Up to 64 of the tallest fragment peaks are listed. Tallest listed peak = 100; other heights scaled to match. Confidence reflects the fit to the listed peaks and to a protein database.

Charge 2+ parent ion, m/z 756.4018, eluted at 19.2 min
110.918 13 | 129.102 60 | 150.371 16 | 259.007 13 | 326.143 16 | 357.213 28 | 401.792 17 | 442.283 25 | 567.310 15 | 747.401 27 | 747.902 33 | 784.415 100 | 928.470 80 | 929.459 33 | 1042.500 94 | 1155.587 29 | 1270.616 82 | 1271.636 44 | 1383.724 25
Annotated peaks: 784.415 is y7, 1042.500 is y10, 1270.616 is y12, 928.470 is y9, 747.902 is parent-17^2, 1155.587 is y11, 357.213 is b3, 747.401 is parent-18^2, 442.283 is y4, 1383.724 is y13, 567.310 is b5-17
Proposed peptide: KLDINGSPMNPVAR - 0.99
Calculated mass: 1510.7926 Da
Mass error: -2.3 ppm
Matched intensity: 72%
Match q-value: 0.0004
Taxon: Eubacterium maltosivorans
Observed mass: 1510.789 Da
Stretches of unproven order: G6-S7, P8-N10, P11-R14

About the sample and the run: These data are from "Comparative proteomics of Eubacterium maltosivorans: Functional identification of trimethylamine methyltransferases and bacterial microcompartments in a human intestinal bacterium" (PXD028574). Organism: Eubacterium maltosivorans. The digestion used trypsin. Setup: Orbitrap Exploris 480, HCD.